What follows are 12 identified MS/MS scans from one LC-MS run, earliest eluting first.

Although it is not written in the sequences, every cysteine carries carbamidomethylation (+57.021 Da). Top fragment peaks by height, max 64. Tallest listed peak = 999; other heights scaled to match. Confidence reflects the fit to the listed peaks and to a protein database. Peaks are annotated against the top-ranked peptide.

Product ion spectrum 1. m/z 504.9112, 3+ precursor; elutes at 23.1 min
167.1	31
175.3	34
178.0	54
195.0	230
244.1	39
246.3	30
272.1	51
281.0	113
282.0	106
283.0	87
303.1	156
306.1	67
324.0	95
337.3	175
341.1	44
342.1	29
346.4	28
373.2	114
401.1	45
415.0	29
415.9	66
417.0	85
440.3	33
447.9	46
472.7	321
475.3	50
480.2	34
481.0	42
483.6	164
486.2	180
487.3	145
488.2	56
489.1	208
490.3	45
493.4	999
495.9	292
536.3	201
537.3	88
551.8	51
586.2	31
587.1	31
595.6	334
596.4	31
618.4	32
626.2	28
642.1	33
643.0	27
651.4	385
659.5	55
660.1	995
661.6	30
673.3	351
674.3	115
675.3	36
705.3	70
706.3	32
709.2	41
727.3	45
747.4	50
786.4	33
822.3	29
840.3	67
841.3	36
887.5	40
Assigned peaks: {"167.1": "a2", "195.0": "b2", "272.1": "y2", "306.1": "b3-H2O", "324.0": "b3", "337.3": "y5^2", "373.2": "y3", "486.2": "y12^3", "489.1": "b9^2", "536.3": "y4", "537.3": "y4 iso1", "551.8": "y9^2", "595.6": "y10^2", "626.2": "b6", "660.1": "y11^2", "673.3": "y5", "674.3": "y5 iso1", "709.2": "b7-H2O", "727.3": "b7", "786.4": "y6", "822.3": "b8-H2O", "840.3": "b8", "841.3": "b8 iso1", "887.5": "y7"}
Peptide call: GHESSQTIHYTPR
Est. probability: 99%
PTMs: none | Theoretical neutral mass: 1511.7117 Da | Precursor error: +0.0 ppm | Bonds covered: 10 of 12 | Protein match: ATP-dependent Clp protease ATP-binding subunit ClpC (HNR31_003611, A0A7W0C0H4) | Precursor neutral mass: 1511.712 Da

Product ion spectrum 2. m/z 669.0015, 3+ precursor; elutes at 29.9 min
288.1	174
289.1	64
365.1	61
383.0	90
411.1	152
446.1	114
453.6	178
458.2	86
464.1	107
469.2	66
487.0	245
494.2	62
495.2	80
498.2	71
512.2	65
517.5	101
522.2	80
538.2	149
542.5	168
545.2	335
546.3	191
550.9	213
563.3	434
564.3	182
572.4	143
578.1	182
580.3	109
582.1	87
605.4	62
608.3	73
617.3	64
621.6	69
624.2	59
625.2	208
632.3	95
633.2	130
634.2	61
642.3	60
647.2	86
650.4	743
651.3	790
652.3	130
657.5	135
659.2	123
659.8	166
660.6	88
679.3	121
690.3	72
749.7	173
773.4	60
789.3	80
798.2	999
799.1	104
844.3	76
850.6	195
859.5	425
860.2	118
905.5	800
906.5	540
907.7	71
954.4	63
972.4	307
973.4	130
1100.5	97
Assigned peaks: {"288.1": "y2", "411.1": "b4", "487.0": "b9^2", "517.5": "y8^2", "550.9": "b10^2", "563.3": "y4-NH3", "564.3": "y4-NH3 iso1", "578.1": "y14^3", "580.3": "y4", "650.4": "y16^3", "679.3": "y5", "749.7": "y12^2", "773.4": "b7", "798.2": "y13^2", "844.3": "b8", "850.6": "b15-H2O^2", "859.5": "b15^2", "905.5": "y7", "906.5": "y7 iso1", "954.4": "b9-H2O", "972.4": "b9", "973.4": "b9 iso1", "1100.5": "b10"}
Peptide call: GSEHPHQAQKPEVYELR
Est. probability: 99%
PTMs: none | Theoretical neutral mass: 2003.9813 Da | Precursor error: +0.7 ppm | Bonds covered: 11 of 16 | Protein match: Large ribosomal subunit protein uL13 (rplM, A0A7V9ZAG4) | Precursor neutral mass: 2003.983 Da

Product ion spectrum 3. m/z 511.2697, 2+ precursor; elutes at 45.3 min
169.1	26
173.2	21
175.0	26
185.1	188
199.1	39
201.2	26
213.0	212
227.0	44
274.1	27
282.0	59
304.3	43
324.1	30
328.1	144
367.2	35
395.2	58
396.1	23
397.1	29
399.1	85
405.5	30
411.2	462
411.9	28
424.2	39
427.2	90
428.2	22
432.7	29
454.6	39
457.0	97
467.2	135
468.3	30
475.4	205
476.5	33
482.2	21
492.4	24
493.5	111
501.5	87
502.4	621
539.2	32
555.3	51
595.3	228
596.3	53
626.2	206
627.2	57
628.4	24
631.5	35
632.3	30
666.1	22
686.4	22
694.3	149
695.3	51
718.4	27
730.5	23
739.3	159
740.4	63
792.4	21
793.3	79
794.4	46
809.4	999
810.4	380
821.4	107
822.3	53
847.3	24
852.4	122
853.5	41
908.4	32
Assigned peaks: {"185.1": "a2", "213.0": "b2", "304.3": "y2", "328.1": "b3", "427.2": "b4", "428.2": "b4 iso1", "467.2": "y3", "468.3": "y3 iso1", "502.4": "precursor-H2O^2", "555.3": "b5", "595.3": "y4", "596.3": "y4 iso1", "694.3": "y5", "695.3": "y5 iso1", "718.4": "b6", "792.4": "y6-NH3", "809.4": "y6", "810.4": "y6 iso1", "847.3": "b7", "908.4": "y7"}
Peptide call: LVDVQYER
Est. probability: 99%
PTMs: none | Theoretical neutral mass: 1020.5240 Da | Precursor error: +0.8 ppm | Bonds covered: 7 of 7 | Protein match: UvrABC system protein B (uvrB, A0A7V9Z869) | Precursor neutral mass: 1020.525 Da

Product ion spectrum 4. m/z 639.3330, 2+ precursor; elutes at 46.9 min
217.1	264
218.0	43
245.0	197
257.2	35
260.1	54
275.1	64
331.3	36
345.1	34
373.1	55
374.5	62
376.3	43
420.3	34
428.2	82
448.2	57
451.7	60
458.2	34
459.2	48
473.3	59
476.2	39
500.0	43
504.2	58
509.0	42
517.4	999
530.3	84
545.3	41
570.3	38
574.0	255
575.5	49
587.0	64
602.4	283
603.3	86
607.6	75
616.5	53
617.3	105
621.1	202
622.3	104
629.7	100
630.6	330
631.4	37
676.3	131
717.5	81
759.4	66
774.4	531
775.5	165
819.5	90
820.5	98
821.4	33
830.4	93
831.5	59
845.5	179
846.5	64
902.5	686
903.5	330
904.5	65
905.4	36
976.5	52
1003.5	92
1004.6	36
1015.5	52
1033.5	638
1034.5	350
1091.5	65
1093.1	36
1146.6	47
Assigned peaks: {"217.1": "a2", "245.0": "b2", "257.2": "y2-H2O", "275.1": "y2", "376.3": "b3", "473.3": "y4", "476.2": "a5", "504.2": "b5", "517.4": "y10^2", "574.0": "y11^2", "602.4": "y5", "603.3": "y5 iso1", "630.6": "precursor-H2O^2", "676.3": "b7", "717.5": "y6", "774.4": "y7", "775.5": "y7 iso1", "845.5": "y8", "846.5": "y8 iso1", "902.5": "y9", "903.5": "y9 iso1", "1003.5": "b10", "1004.6": "b10 iso1", "1015.5": "y10-H2O", "1033.5": "y10", "1034.5": "y10 iso1", "1146.6": "y11"}
Peptide call: MLMGAGDEVVKK
Est. probability: 99%
PTMs: none | Theoretical neutral mass: 1276.6519 Da | Precursor error: -0.4 ppm | Bonds covered: 9 of 11 | Protein match: acetate--CoA ligase (HNR31_000583, A0A7W0BWT8) | Precursor neutral mass: 1276.651 Da

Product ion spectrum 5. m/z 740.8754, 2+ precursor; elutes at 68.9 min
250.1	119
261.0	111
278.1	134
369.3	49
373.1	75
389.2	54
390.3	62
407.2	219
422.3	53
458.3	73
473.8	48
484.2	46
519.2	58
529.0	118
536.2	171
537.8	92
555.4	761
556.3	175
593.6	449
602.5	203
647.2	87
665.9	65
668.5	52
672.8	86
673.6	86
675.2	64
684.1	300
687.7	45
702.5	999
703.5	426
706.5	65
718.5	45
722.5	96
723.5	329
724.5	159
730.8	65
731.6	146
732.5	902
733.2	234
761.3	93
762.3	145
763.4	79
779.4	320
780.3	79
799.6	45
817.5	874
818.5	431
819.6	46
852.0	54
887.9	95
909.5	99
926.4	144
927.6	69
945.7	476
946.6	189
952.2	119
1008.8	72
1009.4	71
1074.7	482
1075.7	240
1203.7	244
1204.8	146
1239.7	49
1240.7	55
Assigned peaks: {"250.1": "a2", "261.0": "b2-NH3", "278.1": "b2", "389.2": "b3-H2O", "407.2": "b3", "458.3": "y4", "519.2": "b4-NH3", "529.0": "y9-H2O^2", "536.2": "b4", "537.8": "y9^2", "555.4": "y5", "556.3": "y5 iso1", "602.5": "y10^2", "647.2": "b5-NH3", "684.1": "y11^2", "702.5": "y6", "703.5": "y6 iso1", "761.3": "b6-H2O", "762.3": "b6-NH3", "763.4": "b6-NH3 iso1", "779.4": "b6", "780.3": "b6 iso1", "799.6": "y7-H2O", "817.5": "y7", "818.5": "y7 iso1", "909.5": "b7-NH3", "926.4": "b7", "945.7": "y8", "946.6": "y8 iso1", "1074.7": "y9", "1075.7": "y9 iso1", "1203.7": "y10", "1204.8": "y10 iso1"}
Peptide call: NYEEKDFPGLIR
Est. probability: 99%
PTMs: none | Theoretical neutral mass: 1479.7358 Da | Precursor error: +0.3 ppm | Bonds covered: 8 of 11 | Protein match: Ribosomal protein S18 acetylase RimI-like enzyme (HNR31_001650, A0A7V9Z6F8) | Precursor neutral mass: 1479.736 Da

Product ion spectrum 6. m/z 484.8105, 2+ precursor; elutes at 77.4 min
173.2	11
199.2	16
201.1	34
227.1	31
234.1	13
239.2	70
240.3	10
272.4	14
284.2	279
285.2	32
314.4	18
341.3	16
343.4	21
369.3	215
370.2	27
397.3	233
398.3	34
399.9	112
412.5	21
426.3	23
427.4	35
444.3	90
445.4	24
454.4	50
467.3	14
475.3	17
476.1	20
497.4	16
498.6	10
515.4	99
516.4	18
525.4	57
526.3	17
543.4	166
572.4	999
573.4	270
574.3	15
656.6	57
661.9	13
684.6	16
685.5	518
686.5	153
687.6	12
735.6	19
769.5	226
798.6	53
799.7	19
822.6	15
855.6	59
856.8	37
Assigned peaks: {"284.2": "b3", "343.4": "y7^2", "369.3": "a4", "397.3": "b4", "398.3": "b4 iso1", "399.9": "y8^2", "427.4": "y4-NH3", "444.3": "y4", "445.4": "y4 iso1", "454.4": "b5", "515.4": "y5", "516.4": "y5 iso1", "525.4": "b6", "526.3": "b6 iso1", "572.4": "y6", "573.4": "y6 iso1", "685.5": "y7", "686.5": "y7 iso1", "798.6": "y8", "799.7": "y8 iso1", "822.6": "b9", "855.6": "y9"}
Peptide call: IGIIGAPLSK
Est. probability: 99%
PTMs: none | Theoretical neutral mass: 967.6066 Da | Precursor error: -0.2 ppm | Bonds covered: 7 of 9 | Protein match: Formimidoylglutamase (HNR31_003452, A0A7V9Z9P5) | Precursor neutral mass: 967.606 Da

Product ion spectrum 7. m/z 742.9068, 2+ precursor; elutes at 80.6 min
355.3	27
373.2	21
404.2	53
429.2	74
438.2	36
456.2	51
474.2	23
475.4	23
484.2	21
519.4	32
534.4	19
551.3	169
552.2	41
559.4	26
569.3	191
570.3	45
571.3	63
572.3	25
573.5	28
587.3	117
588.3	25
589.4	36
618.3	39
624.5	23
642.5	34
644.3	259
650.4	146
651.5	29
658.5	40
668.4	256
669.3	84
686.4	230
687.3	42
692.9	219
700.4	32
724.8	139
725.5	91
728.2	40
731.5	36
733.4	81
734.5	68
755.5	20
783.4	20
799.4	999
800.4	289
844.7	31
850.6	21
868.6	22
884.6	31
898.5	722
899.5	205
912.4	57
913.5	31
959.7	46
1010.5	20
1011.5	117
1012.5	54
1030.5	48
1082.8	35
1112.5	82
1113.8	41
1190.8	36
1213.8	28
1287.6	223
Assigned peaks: {"355.3": "b4-H2O", "373.2": "b4", "456.2": "b5-H2O", "474.2": "b5", "559.4": "a6", "569.3": "b6-H2O", "571.3": "y6-H2O", "587.3": "b6", "588.3": "b6 iso1", "668.4": "b7-H2O", "669.3": "b7-H2O iso1", "686.4": "b7", "687.3": "b7 iso1", "783.4": "b8", "799.4": "y8", "800.4": "y8 iso1", "898.5": "y9", "899.5": "y9 iso1", "1010.5": "b10", "1011.5": "y10", "1012.5": "y10 iso1", "1112.5": "y11", "1213.8": "y12"}
Peptide call: TGLTTIVPINGGGER
Est. probability: 99%
PTMs: none | Theoretical neutral mass: 1483.7995 Da | Precursor error: -0.3 ppm | Bonds covered: 7 of 14 | Protein match: Global transcriptional regulator CodY (codY, A0A7W0BZD2) | Precursor neutral mass: 1483.799 Da

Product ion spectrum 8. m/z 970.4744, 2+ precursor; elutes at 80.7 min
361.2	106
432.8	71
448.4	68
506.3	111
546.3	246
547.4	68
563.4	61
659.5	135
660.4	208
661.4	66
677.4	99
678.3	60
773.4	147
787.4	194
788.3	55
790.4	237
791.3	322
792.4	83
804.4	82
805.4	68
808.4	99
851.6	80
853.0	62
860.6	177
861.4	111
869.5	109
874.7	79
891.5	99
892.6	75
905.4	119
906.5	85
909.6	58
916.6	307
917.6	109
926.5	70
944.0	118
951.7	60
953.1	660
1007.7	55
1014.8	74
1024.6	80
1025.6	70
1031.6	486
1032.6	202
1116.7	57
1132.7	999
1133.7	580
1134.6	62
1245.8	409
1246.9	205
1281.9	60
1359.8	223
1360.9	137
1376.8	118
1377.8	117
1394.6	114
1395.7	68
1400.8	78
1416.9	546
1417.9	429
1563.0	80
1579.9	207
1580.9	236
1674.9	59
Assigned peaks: {"361.2": "b4 or y3", "506.3": "b5-H2O", "546.3": "y5", "547.4": "y5 iso1", "563.4": "b6-H2O", "659.5": "y6", "677.4": "b7-H2O", "787.4": "y7", "788.3": "y7 iso1", "790.4": "b8-H2O or y14^2", "808.4": "b8", "860.6": "y16-H2O^2", "869.5": "y16^2", "891.5": "b9-H2O", "909.6": "b9", "916.6": "y8", "917.6": "y8 iso1", "1024.6": "b10", "1031.6": "y9", "1032.6": "y9 iso1", "1132.7": "y10", "1133.7": "y10 iso1", "1245.8": "y11", "1246.9": "y11 iso1", "1359.8": "y12", "1360.9": "y12 iso1", "1376.8": "b13-H2O", "1377.8": "b13-H2O iso1", "1394.6": "b13", "1395.7": "b13 iso1", "1416.9": "y13", "1417.9": "y13 iso1", "1579.9": "y14", "1580.9": "y14 iso1", "1674.9": "b16-H2O"}
Peptide call: MAGTYGNLTDEQINALTK
Est. probability: 99%
PTMs: none | Theoretical neutral mass: 1938.9357 Da | Precursor error: -0.7 ppm | Bonds covered: 11 of 17 | Protein match: Cytochrome c oxidase subunit 2 (HNR31_000893, A0A7V9Z538) | Precursor neutral mass: 1938.934 Da

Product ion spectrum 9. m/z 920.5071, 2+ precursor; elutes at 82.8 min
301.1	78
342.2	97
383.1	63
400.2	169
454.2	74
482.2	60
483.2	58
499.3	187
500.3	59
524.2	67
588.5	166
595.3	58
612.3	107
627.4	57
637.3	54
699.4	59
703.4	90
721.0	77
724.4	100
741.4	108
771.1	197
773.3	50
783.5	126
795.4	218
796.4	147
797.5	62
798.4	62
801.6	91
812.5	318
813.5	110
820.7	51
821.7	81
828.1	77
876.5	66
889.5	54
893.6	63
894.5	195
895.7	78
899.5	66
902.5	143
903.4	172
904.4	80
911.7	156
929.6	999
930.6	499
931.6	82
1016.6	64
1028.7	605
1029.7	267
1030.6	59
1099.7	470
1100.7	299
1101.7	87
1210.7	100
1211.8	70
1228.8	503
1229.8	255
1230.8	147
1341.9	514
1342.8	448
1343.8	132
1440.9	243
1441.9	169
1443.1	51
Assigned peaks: {"301.1": "b3", "383.1": "b4-NH3", "400.2": "b4", "482.2": "b5-NH3", "499.3": "b5", "500.3": "b5 iso1", "588.5": "y5", "595.3": "b6-NH3", "612.3": "b6", "703.4": "y6", "721.0": "y13^2", "724.4": "b7-NH3", "741.4": "b7", "795.4": "b8-NH3", "812.5": "b8", "813.5": "b8 iso1", "828.1": "y15^2", "893.6": "b9-H2O", "894.5": "b9-NH3", "895.7": "b9-NH3 iso1", "929.6": "y8", "930.6": "y8 iso1", "1028.7": "y9", "1029.7": "y9 iso1", "1099.7": "y10", "1100.7": "y10 iso1", "1210.7": "y11-H2O", "1228.8": "y11", "1229.8": "y11 iso1", "1341.9": "y12", "1342.8": "y12 iso1", "1440.9": "y13", "1441.9": "y13 iso1"}
Peptide call: NADVVIEAVPEDLSLKK
Est. probability: 99%
PTMs: none | Theoretical neutral mass: 1838.9989 Da | Precursor error: +0.4 ppm | Bonds covered: 10 of 16 | Protein match: 3-hydroxybutyryl-CoA dehydrogenase (HNR31_003269, A0A7V9Z9P4) | Precursor neutral mass: 1839.000 Da

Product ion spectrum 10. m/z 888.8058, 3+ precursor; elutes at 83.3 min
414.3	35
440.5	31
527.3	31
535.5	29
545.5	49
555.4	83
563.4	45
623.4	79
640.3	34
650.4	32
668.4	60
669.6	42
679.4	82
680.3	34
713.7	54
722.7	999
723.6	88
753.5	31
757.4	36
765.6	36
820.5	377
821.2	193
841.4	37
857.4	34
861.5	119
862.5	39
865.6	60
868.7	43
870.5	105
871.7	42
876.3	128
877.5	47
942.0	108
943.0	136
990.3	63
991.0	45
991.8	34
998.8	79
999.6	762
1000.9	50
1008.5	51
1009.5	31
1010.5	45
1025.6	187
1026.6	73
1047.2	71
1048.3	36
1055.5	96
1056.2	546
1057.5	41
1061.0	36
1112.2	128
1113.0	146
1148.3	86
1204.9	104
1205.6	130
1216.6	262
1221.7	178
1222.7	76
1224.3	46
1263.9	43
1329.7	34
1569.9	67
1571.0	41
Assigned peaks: {"555.4": "b6", "623.4": "y11^2", "650.4": "b7-H2O", "668.4": "b7", "722.7": "y13^2", "820.5": "y15^2", "861.5": "y8", "862.5": "y8 iso1", "876.3": "y16-H2O^2", "942.0": "y17^2 or b18-H2O^2", "1008.5": "b10-NH3", "1009.5": "b10-NH3 iso1", "1025.6": "b10", "1026.6": "b10 iso1", "1055.5": "y19^2", "1112.2": "y20^2", "1205.6": "y22^2", "1221.7": "b12", "1222.7": "b12 iso1", "1329.7": "y12-NH3"}
Peptide call: AALDALLNNEPVPTQQKPSIGCSIK
Est. probability: 90%
PTMs: only the fixed ones | Theoretical neutral mass: 2663.3953 Da | Precursor error: +0.1 ppm | Bonds covered: 8 of 24 | Protein match: Peroxiredoxin (HNR31_002113, A0A7V9Z7E9) | Precursor neutral mass: 2663.396 Da

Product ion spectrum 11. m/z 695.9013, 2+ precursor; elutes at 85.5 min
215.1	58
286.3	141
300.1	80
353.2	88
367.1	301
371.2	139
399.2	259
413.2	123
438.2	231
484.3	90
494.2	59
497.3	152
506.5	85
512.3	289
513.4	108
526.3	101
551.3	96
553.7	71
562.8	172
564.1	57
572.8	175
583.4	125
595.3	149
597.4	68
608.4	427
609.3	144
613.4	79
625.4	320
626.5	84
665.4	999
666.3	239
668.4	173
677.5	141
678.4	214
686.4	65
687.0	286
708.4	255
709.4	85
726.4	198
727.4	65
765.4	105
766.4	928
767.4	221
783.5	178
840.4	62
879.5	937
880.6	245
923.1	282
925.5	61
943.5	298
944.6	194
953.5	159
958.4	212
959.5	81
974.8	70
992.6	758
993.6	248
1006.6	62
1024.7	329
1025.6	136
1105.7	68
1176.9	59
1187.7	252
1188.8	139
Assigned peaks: {"215.1": "b2", "286.3": "b3", "367.1": "y3", "371.2": "a4", "399.2": "b4", "438.2": "y4", "484.3": "a5", "494.2": "b5-H2O", "512.3": "b5", "513.4": "b5 iso1", "551.3": "y5", "597.4": "a6", "608.4": "y6", "609.3": "y6 iso1", "625.4": "b6", "626.5": "b6 iso1", "665.4": "y7", "666.3": "y7 iso1", "687.0": "precursor-H2O^2", "708.4": "b7-H2O", "709.4": "b7-H2O iso1", "726.4": "b7", "727.4": "b7 iso1", "765.4": "b8-H2O", "766.4": "y8", "767.4": "y8 iso1", "783.5": "b8", "840.4": "b9", "879.5": "y9", "880.6": "y9 iso1", "953.5": "b10", "992.6": "y10", "993.6": "y10 iso1", "1006.6": "b11-H2O", "1024.7": "b11", "1025.6": "b11 iso1", "1105.7": "y11", "1176.9": "y12", "1187.7": "b12", "1188.8": "b12 iso1"}
Peptide call: VDAIILTGGLAYGK
Est. probability: 99%
PTMs: none | Theoretical neutral mass: 1389.7868 Da | Precursor error: +0.9 ppm | Bonds covered: 11 of 13 | Protein match: Probable butyrate kinase (buk, A0A7V9Z3I8) | Precursor neutral mass: 1389.788 Da

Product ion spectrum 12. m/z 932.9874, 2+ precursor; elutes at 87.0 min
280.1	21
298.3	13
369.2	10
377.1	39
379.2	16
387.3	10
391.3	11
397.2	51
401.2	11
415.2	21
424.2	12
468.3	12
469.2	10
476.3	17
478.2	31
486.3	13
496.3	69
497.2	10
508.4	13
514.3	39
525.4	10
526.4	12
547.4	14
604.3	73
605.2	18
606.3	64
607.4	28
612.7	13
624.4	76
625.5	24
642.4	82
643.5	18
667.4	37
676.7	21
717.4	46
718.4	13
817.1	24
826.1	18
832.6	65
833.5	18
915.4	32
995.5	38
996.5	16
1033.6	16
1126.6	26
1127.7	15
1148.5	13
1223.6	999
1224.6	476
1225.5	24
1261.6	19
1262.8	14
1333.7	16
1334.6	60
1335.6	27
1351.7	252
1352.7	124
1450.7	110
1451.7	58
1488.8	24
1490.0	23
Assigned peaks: {"377.1": "y3", "397.2": "b4-H2O", "415.2": "b4", "476.3": "y4", "496.3": "b5-H2O", "497.2": "b5-H2O iso1", "514.3": "b5", "604.3": "y6", "605.2": "y6 iso1", "624.4": "b6-H2O", "642.4": "b6", "643.5": "b6 iso1", "667.4": "y12-H2O^2", "717.4": "y7", "718.4": "y7 iso1", "817.1": "y15-H2O^2", "832.6": "y8", "833.5": "y8 iso1", "995.5": "y9", "996.5": "y9 iso1", "1033.6": "b9", "1126.6": "y10", "1127.7": "y10 iso1", "1148.5": "b10", "1223.6": "y11", "1224.6": "y11 iso1", "1334.6": "y12-NH3", "1335.6": "y12-NH3 iso1", "1351.7": "y12", "1352.7": "y12 iso1", "1450.7": "y13", "1451.7": "y13 iso1", "1488.8": "b14", "1490.0": "b14 iso1"}
Peptide call: LTTVVQPMYDIGAVAMR
Est. probability: 99%
PTMs: none | Theoretical neutral mass: 1863.9587 Da | Precursor error: +0.8 ppm | Bonds covered: 10 of 16 | Protein match: Catabolite control protein A (HNR31_000587, A0A7W0BXQ5) | Precursor neutral mass: 1863.960 Da

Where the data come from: Sample organism: Thermaerobacillus caldiproteolyticus. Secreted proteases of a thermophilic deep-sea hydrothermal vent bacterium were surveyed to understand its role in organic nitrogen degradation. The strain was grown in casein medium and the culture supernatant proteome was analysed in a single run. Conditions of this sample: strain: 1A02591; material: culture supernatant (secretome); medium: casein medium (0.3% casein, 0.2% yeast extract, artificial seawater, pH 7.5); time: 12 h growth at 55°C; extract: TCA/acetone precipitated proteins, trypsin digest; genome: JAEILW000000000. Peptides were produced with trypsin as the protease. Instrument: LTQ Orbitrap Elite, CID. Fragment tolerance: 0.5 m/z.